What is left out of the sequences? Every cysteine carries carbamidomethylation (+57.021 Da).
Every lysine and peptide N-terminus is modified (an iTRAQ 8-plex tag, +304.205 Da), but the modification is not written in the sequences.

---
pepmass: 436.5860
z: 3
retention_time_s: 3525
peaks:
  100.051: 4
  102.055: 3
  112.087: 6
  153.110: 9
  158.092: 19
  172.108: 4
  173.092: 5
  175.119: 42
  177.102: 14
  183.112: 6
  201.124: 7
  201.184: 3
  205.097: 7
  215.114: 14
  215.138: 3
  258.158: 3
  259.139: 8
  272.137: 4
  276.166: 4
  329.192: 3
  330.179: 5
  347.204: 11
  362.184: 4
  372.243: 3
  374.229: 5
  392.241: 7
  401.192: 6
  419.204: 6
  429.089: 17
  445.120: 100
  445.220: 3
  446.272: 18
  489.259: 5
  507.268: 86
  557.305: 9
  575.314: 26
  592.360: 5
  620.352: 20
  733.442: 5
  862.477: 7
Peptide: SDLIEVATR
Match confidence: 0.99
Other contenders: none
Molecular formula: C49[13C]7H98N15[15N]O19 | Calculated monoisotopic mass: 1306.7399 Da | Precursor mass error: -2.9 ppm | Intensity explained: 58% | Backbone bonds with an ion: 8 of 8 | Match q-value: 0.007 | Source protein: Tyrosine-protein kinase BAZ1B (Baz1b, A6J0E2) | Observed mass: 1306.736 Da | Stretches of unproven order: none
Peak annotations:
- 102.055: E immonium
- 112.087: R-NH3 immonium
- 158.092: y1-NH3
- 173.092: internal AT
- 175.119: y1
- 258.158: y2-H2O
- 259.139: y2-NH3
- 276.166: y2
- 329.192: y3-H2O
- 330.179: y3-NH3
- 347.204: y3
- 392.241: b1
- 446.272: y4
- 489.259: b2-H2O
- 507.268: b2
- 557.305: y5-H2O
- 575.314: y5
- 592.360: a3
- 620.352: b3
- 733.442: b4
- 862.477: b5

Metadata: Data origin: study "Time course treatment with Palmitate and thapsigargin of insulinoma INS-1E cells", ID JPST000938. The sample comes from Rattus rattus. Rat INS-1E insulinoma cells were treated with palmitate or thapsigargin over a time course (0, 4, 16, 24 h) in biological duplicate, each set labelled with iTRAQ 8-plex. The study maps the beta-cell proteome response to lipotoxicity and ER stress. Sample conditions: material: INS-1E insulinoma cells; strain: INS-1E. Enzymatic digestion was performed using trypsin. Instrument used: LTQ Orbitrap Velos. Fragmentation used: HCD.